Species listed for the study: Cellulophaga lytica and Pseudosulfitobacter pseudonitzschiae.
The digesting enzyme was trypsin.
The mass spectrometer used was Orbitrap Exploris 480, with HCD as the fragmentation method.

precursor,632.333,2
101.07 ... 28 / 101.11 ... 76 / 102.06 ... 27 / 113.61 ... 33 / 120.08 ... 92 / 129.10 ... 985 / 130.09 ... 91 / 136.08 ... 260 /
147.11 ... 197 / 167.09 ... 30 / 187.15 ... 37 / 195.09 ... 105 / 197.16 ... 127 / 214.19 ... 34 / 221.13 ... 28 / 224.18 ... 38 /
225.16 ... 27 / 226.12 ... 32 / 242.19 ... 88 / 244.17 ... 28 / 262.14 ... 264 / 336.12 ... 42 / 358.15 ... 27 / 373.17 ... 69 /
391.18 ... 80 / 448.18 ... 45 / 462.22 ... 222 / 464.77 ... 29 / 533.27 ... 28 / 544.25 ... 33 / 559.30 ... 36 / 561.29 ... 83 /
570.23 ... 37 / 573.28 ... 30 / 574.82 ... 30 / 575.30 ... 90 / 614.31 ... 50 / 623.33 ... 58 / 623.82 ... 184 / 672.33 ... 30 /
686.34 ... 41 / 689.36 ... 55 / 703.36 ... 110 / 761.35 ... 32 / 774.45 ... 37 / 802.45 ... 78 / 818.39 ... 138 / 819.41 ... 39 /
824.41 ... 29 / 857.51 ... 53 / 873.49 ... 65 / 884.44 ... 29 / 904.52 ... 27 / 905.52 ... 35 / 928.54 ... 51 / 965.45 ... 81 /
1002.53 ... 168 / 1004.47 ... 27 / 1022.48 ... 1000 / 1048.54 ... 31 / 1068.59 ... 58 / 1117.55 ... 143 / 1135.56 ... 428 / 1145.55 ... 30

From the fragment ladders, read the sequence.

Precursor record: m/z 632.333 | charge 2+ | neutral mass 1262.651 Da.

y series from the C-terminal end, starting value H2O + H+ (19.018):
y1 147.11: +128.09 = K
y2 262.14: +115.03 = D
y3 391.18: +129.04 = E
y4 462.22: +71.04 = A
y5 575.30: +113.08 = L/I
y6 703.36: +128.06 = Q
y7 818.39: +115.03 = D
y8 965.45: +147.06 = F
y9 1022.48: +57.03 = G
y10 1135.56: +113.08 = L/I
Taking the last y ion from MH+ leaves 128.10 = K

From the N-terminus, the b series, with one proton (1.007) as its origin:
b2 242.19: +241.18 = possibly K + L/I (order not shown)
b 689.36: +447.17 = residues left unassigned
b 802.45: +113.09 = L/I
b 873.49: +71.04 = A
b 1002.53: +129.04 = E
b 1117.55: +115.02 = D
How far from the last b ion to MH+ minus water? 128.10 = K

Calculated mass 1262.651 Da; matched peptide KIGFDQIAEDK. The mass differences alone cannot distinguish L from I.

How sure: confident, 99%
Ion assignments: 147.11 is y1 | 262.14 is y2 | 391.18 is y3 | 462.22 is y4 | 575.30 is y5 | 703.36 is y6 | 818.39 is y7 | 965.45 is y8 | 1022.48 is y9 | 1135.56 is y10 | 242.19 is b2 | 689.36 is b6 | 802.45 is b7 | 873.49 is b8 | 1002.53 is b9 | 1117.55 is b10 | 129.10 is y1-H2O | 130.09 is y1-NH3 | 373.17 is y3-H2O | 686.34 is y6-NH3 | 1004.47 is y9-H2O | 224.18 is b2-H2O | 225.16 is b2-NH3 | 672.33 is b6-NH3 | 101.11 is a1 | 214.19 is a2 | 774.45 is a7 | 623.33 is precursor-H2O^2 | 623.82 is precursor-NH3^2 | 448.18 is internal GFDQ | 101.07 is Q immonium | 102.06 is E immonium | 120.08 is F immonium